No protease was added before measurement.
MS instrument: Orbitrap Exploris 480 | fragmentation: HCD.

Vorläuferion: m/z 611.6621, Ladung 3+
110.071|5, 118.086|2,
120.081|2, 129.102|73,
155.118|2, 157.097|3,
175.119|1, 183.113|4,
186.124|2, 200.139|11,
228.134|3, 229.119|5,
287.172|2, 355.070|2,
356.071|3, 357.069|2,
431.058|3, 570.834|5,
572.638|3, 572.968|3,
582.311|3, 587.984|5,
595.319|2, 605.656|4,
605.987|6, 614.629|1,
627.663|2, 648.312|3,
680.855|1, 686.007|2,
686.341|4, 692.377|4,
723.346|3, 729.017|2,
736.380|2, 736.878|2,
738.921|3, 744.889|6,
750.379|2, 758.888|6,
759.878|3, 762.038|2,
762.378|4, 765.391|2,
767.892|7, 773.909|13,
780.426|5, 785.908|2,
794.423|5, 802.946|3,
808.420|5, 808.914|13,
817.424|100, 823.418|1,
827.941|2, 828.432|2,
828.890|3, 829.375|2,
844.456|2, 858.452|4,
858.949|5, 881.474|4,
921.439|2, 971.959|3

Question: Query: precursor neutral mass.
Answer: By the relation M = (m/z − 1.00728) × 3, M is 1831.964 Da.

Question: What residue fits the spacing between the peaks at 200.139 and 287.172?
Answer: Gap: 87.033 | Match: serine (S) | Residue mass: 87.032

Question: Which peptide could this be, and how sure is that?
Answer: AKSYNEQRIRQNVQV
Confidence in the match: 99%

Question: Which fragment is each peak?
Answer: [(118.09, "y1"), (570.83, "y9^2+"), (692.38, "y11^2+"), (773.91, "y12^2+"), (817.42, "y13^2+"), (881.47, "y14^2+"), (587.98, "y14^3+"), (200.14, "b2"), (287.17, "b3"), (744.89, "b12^2+"), (794.42, "b13^2+"), (858.45, "b14^2+"), (228.13, "y2-H2O"), (229.12, "y2-NH3"), (765.39, "y12-NH3^2+"), (808.42, "y13-H2O^2+"), (808.91, "y13-NH3^2+"), (183.11, "b2-NH3"), (736.38, "b12-NH3^2+"), (785.91, "b13-NH3^2+"), (605.66, "prec-H2O^3+"), (605.99, "prec-NH3^3+"), (736.88, "b12-NH3^2+ isotope"), (858.95, "b14^2+ isotope")]